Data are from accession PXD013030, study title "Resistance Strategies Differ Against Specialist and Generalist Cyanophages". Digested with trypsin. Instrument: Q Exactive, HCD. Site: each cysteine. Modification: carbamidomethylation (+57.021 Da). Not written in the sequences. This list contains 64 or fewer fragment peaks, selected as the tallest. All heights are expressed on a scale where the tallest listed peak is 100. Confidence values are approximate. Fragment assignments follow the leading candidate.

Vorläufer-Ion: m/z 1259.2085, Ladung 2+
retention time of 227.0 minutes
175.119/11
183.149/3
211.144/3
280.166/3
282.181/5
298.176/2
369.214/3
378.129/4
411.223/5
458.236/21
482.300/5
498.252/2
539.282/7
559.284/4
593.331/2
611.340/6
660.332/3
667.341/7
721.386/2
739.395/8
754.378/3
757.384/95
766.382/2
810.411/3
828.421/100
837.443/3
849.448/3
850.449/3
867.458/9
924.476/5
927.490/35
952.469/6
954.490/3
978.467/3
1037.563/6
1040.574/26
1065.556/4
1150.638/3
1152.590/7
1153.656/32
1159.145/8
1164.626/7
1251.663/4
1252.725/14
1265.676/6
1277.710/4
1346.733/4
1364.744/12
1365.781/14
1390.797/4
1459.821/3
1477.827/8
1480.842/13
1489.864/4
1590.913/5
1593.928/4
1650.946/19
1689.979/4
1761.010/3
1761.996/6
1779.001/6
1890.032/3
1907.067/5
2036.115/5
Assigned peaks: 175.119: y1; 183.149: int PL-28; 211.144: int PL; 280.166: b3-18; 282.181: int PLA; 298.176: b3; 369.214: int SPLA; 411.223: int PLAE; 458.236: y4; 482.300: b5; 539.282: int PLAEQ; 559.284: y5; 593.331: b6-18; 611.340: b6; 660.332: y6; 667.341: int PLAEQQ; 721.386: b7-18; 739.395: b7; 757.384: y7; 810.411: y8-18; 828.421: y8; 849.448: b8-18; 867.458: b8; 924.476: b9; 927.490: y9; 1037.563: b10; 1040.574: y10; 1150.638: y22-17^2; 1152.590: b11; 1153.656: y11; 1159.145: y22^2; 1252.725: y12; 1265.676: b12; 1346.733: b13-18; 1364.744: b13; 1459.821: b14-18; 1477.827: b14; 1480.842: y14; 1590.913: b15; 1593.928: y15; 1650.946: y16; 1689.979: b16; 1761.010: b17; 1779.001: y17; 1890.032: y18-17; 1907.067: y18; 2036.115: y19
ID: LSPLAEQQGLDLVLLVAPTTPADR - 0.90
Mods: none
Calculated monoisotopic mass: 2516.3850 Da
Precursor mass error: +6.9 ppm
Intensity explained: 88%
Backbone bonds with an ion: 19 of 23
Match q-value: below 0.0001
Measured neutral mass: 2516.402 Da
Stretches of unproven order: L1-S2, L4-A5, P21-D23